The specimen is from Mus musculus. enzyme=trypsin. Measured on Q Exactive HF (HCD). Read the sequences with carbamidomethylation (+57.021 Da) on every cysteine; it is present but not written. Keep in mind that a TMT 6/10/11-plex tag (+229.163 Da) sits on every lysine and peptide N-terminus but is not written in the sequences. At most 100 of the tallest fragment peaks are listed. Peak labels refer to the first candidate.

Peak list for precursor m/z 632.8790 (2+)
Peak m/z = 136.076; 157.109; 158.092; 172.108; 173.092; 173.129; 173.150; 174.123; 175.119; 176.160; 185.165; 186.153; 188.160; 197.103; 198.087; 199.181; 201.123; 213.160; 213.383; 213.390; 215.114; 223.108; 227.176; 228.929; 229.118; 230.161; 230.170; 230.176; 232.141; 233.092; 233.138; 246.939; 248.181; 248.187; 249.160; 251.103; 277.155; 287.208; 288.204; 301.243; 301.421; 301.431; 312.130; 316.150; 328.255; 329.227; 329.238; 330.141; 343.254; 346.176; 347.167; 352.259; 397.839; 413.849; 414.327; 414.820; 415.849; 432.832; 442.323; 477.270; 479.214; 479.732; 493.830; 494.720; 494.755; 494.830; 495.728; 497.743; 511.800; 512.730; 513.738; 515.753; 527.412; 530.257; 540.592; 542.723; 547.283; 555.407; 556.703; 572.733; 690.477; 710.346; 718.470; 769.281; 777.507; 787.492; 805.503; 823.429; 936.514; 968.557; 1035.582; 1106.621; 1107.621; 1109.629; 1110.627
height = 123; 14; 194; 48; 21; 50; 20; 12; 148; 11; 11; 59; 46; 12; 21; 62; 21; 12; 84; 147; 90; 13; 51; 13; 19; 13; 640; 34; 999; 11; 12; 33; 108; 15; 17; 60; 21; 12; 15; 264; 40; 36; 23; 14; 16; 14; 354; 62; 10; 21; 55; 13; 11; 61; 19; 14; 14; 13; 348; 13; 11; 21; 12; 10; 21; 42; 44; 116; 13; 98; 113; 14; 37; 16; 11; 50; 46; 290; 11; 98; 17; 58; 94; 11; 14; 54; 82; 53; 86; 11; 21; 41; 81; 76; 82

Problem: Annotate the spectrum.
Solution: 136.076 is imm Y, 157.109 is y1-18, 158.092 is y1-17, 173.129 is internal SL-28, 175.119 is y1, 199.181 is internal LL-28, 201.123 is internal SL, 215.114 is y2-17, 223.108 is internal YS-28, 227.176 is internal LL, 229.118 is internal LD, 230.170 is whole tag, 232.141 is y2, 233.092 is internal YS-18, 249.160 is internal LY-28, 251.103 is internal YS, 277.155 is internal LY, 301.243 is a1, 316.150 is internal SLD, 329.238 is b1, 330.141 is y3-17, 347.167 is y3, 414.327 is a2, 442.323 is b2, 477.270 is internal LLYS, 479.214 is internal YSLD, 527.412 is a3, 530.257 is y5-17, 547.283 is y5, 555.407 is b3, 690.477 is a4, 710.346 is y6, 718.470 is b4, 777.507 is a5, 787.492 is b5-18, 805.503 is b5, 823.429 is y7, 936.514 is y8

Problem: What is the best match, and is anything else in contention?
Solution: VLLYSLDGR (99%)

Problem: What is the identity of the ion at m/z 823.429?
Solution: Peak at m/z 823.429, assigned y7: the last 7 residues (LYSLDGR), charge 1+.

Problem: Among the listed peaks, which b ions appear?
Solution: b1, b2, b3, b4 and b5.